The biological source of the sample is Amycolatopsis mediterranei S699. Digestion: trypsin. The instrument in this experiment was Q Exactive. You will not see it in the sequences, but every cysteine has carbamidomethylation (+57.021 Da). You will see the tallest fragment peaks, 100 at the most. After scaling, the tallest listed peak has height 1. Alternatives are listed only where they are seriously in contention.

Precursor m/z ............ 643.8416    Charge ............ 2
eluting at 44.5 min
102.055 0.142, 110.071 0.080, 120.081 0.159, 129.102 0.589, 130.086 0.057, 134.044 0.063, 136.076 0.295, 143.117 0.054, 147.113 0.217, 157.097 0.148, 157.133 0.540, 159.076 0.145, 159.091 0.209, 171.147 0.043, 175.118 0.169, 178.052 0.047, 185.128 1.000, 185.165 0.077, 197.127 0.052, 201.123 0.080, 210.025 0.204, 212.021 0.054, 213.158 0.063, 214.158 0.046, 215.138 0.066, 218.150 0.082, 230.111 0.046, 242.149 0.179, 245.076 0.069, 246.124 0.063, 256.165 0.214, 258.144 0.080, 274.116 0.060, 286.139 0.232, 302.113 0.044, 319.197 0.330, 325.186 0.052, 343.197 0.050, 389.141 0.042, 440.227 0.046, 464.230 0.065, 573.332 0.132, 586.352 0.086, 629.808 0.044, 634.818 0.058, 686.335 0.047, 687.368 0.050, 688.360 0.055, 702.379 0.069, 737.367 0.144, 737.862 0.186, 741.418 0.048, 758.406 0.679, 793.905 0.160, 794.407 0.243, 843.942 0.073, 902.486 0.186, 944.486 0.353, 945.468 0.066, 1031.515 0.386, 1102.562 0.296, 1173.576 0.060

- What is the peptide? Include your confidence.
  LAASWDGPAVTAK
ID confidence: high, 99%

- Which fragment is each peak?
  147.113,y1
218.150,y2
319.197,y3
586.352,y6
758.406,y8
944.486,y9
1031.515,y10
1102.562,y11
1173.576,y12
185.128,b2
256.165,b3
343.197,b4
129.102,y1-H2O
130.086,y1-NH3
201.123,y2-NH3
464.230,y9-NH3²⁺
325.186,b4-H2O
157.133,a2
159.076,internal AS
230.111,internal AAS
246.124,internal SW-CO
274.116,internal SW
302.113,internal WD
159.091,immonium W

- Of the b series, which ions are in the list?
  b2, b3 and b4.